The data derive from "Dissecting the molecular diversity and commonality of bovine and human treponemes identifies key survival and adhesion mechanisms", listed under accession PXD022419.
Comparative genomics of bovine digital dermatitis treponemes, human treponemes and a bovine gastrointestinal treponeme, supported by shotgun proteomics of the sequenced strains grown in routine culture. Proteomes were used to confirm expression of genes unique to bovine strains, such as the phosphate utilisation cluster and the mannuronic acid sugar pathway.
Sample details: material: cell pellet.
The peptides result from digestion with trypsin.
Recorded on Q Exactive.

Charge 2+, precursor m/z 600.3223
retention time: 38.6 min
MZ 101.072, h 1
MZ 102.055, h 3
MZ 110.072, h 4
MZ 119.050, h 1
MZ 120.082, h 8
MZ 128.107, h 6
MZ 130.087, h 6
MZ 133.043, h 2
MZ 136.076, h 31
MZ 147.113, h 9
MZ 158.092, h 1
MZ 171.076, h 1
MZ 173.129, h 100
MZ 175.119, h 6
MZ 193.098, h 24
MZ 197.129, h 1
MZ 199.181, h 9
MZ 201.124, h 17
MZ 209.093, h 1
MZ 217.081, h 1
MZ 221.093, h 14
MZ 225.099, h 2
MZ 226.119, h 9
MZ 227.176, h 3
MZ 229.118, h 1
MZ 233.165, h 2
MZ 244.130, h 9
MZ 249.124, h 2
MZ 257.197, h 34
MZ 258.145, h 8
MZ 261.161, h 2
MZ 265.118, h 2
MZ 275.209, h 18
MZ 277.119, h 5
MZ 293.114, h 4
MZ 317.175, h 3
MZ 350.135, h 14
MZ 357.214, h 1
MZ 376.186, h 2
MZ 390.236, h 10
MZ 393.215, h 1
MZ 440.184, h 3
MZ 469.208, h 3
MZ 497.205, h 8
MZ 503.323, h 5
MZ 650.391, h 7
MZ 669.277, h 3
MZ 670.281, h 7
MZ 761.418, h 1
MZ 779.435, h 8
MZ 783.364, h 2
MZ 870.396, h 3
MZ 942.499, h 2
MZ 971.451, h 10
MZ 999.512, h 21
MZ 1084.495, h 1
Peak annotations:
imm. E 102.055
imm. F 120.082
y1-NH3 130.087
imm. Y 136.076
y1 147.113
a2 173.129
int. GY-CO 193.098
b2 201.124
int. GY 221.093
int. ID 229.118
int. FI-CO 233.165
int. DK 244.130
int. EF-CO 249.124
y2-H2O 257.197
b3 258.145
int. FI 261.161
int. YE-CO 265.118
y2 275.209
int. EF 277.119
int. YE 293.114
int. GYE 350.135
int. IDK 357.214
int. FID 376.186
y3 390.236
int. YEF 440.184
int. GYEF 497.205
y4 503.323
y5 650.391
y6-H2O 761.418
y6 779.435
y7 942.499
y8 999.512
Plausible peptides: {"SLGYEFIDKK": "confident"}
Calculated mass: 1198.6234 Da
Matched intensity: 83%
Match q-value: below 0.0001
From protein: BON domain-containing protein (HMPREF9195_01443, A0AA87NQD0)
Residues: 24-33
Measured neutral mass: 1198.630 Da
Stretches of unproven order: S1-L2